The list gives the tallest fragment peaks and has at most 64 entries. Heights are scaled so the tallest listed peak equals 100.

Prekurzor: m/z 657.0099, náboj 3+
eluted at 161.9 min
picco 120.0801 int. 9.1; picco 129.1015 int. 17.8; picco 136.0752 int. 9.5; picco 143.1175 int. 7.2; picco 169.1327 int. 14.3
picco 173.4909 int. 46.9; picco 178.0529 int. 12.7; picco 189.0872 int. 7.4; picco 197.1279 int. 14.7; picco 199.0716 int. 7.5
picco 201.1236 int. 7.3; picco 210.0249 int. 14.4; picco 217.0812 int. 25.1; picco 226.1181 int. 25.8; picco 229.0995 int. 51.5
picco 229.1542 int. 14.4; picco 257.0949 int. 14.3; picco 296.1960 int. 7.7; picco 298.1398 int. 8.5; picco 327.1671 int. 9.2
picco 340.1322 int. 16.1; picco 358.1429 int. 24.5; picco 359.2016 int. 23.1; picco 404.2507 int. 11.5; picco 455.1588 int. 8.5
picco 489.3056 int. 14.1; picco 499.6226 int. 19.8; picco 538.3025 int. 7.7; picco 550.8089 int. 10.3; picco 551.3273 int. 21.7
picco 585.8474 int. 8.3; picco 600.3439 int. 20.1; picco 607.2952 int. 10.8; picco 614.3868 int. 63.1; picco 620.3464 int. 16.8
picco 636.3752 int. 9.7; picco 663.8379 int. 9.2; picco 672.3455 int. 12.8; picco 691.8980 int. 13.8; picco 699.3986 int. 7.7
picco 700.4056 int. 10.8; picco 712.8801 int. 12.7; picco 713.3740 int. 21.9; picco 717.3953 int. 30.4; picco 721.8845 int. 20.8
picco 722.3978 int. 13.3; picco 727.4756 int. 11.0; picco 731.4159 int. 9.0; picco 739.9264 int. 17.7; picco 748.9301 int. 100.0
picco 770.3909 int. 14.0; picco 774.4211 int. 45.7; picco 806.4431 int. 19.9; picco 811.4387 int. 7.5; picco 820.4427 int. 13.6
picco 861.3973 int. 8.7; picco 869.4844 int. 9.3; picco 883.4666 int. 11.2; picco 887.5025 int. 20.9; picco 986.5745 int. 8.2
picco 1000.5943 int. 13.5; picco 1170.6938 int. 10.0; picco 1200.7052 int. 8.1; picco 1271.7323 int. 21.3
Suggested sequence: C[+39.9949]ITDPQTGLC[+57.0215]LLPLKEK [medium, 70%]
Precursor neutral mass: 1968.008 Da
Peak assignments: 129.1015 = y1-H2O, 229.0995 = a2, 257.0949 = b2, 327.1671 = int. PQT, 340.1322 = b3-H2O, 358.1429 = b3, 404.2507 = y3, 455.1588 = b4-H2O, 585.8474 = y10++, 614.3868 = y5, 636.3752 = y11++, 691.8980 = y12-NH3++, 700.4056 = y12++, 727.4756 = y6, 739.9264 = y13-H2O++, 748.9301 = y13++, 806.4431 = y14++, 1000.5943 = y8, 1170.6938 = y10, 1271.7323 = y11

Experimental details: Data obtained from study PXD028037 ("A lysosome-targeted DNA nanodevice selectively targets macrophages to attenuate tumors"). This sample is of Mus musculus origin. For digestion, trypsin was used. The measurements used Orbitrap Fusion Lumos as the mass spectrometer and HCD for fragmentation.